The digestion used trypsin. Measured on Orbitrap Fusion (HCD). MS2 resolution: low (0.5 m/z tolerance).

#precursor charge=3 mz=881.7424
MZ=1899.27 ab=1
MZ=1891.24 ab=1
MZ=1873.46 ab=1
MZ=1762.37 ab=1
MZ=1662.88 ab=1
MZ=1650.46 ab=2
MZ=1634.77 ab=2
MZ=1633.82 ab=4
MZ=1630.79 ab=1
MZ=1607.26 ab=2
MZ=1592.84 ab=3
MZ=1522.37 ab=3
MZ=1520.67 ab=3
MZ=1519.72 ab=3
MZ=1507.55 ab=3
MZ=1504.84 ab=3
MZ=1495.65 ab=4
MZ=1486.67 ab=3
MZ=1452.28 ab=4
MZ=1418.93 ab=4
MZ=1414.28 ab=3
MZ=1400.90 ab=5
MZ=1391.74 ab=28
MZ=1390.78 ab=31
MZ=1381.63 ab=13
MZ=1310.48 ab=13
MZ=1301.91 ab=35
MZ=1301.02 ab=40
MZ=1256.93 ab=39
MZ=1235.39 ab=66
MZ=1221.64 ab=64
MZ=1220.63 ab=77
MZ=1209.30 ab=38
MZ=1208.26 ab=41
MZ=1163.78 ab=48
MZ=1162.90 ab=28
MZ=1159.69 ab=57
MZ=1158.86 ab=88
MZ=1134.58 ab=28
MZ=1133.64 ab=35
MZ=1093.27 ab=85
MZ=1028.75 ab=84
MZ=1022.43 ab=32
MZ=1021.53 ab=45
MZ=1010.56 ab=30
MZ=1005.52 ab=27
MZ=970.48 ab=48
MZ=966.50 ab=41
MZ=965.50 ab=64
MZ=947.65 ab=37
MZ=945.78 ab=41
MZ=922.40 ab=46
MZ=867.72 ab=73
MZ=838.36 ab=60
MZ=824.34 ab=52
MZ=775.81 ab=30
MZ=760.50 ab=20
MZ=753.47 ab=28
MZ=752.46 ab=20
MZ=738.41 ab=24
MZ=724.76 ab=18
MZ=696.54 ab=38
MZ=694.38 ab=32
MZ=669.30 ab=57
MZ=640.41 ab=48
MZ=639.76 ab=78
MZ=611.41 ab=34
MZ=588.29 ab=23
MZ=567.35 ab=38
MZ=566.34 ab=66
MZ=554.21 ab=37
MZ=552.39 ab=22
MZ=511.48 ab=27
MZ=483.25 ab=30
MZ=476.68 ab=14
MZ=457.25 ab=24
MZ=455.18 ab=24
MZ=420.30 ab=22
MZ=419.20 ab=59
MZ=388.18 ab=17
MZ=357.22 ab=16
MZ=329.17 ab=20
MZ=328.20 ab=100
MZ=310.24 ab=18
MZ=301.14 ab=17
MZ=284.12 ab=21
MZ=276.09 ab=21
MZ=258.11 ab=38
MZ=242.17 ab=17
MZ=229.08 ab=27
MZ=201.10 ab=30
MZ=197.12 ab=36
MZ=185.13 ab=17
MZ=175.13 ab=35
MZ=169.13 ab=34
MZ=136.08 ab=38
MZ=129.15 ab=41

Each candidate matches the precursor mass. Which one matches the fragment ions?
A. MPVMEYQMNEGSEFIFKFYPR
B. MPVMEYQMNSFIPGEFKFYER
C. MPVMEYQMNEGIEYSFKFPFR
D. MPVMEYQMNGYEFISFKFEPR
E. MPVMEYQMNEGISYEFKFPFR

E - MPVMEYQMNEGISYEFKFPFR. Ion types: b and y; matched: 17 for A, 14 for B, 21 for C, 15 for D and 24 for E.

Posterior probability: 99%
Peak identities: imm. Y at 136.08; y_1 at 175.13; a_2 at 201.10; b_2 at 229.08; y_4^2 at 284.12; b_3-H2O at 310.24; b_3 at 328.20; y_3 at 419.20; y_3 13C at 420.30; y_4 at 566.34; b_5 at 588.29; y_5 at 694.38; y_12^2 at 760.50; y_20^3 at 838.36; y_7 at 970.48; b_8 at 1010.56; y_16^2 at 1028.75; y_17^2 at 1093.27; y_8 at 1133.64; y_8 13C at 1134.58; y_18^2 at 1158.86; y_19^2 at 1208.26; y_9 at 1220.63; y_9 13C at 1221.64; b_20^2 at 1235.39; y_20^2 at 1256.93; b_11 at 1310.48; y_11 at 1390.78; y_11 13C at 1391.74; y_12 at 1519.72; y_12 13C at 1520.67; y_13 at 1633.82; y_13 13C at 1634.77